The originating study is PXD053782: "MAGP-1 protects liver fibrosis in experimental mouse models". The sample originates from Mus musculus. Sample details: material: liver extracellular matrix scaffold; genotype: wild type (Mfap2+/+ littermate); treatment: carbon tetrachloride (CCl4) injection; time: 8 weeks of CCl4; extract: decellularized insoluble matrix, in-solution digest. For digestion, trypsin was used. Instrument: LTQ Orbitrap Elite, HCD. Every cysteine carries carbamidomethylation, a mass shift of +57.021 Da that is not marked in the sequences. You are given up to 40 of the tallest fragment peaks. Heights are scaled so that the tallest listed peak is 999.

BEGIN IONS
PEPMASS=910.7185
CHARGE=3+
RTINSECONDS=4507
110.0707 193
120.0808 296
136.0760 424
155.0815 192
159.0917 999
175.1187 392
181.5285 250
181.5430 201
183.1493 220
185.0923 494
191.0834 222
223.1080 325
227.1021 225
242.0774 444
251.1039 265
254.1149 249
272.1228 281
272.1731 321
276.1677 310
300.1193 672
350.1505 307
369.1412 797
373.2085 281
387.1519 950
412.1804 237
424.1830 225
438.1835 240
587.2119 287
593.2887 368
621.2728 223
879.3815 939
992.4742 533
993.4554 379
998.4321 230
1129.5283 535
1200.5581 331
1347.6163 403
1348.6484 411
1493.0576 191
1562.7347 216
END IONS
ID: (+27.99)-VGDSMSMGNDFDVFAHIGNDTSETR, low, 40% or other, low, 60%
Measured neutral mass: 2729.134 Da
Annotated peaks:
- 387.1519: b4
- 879.3815: y8
- 369.1412: b4-H2O
- 300.1193: b3
- 1129.5283: y10
- 992.4742: y9
- 185.0923: b2
- 1347.6163: y12
- 175.1187: y1
- 593.2887: y5
- 1200.5581: y11
- 276.1677: y2
- 120.0808: imm. F
- 587.2119: b6-H2O
- 272.1228: a3
- 110.0707: imm. H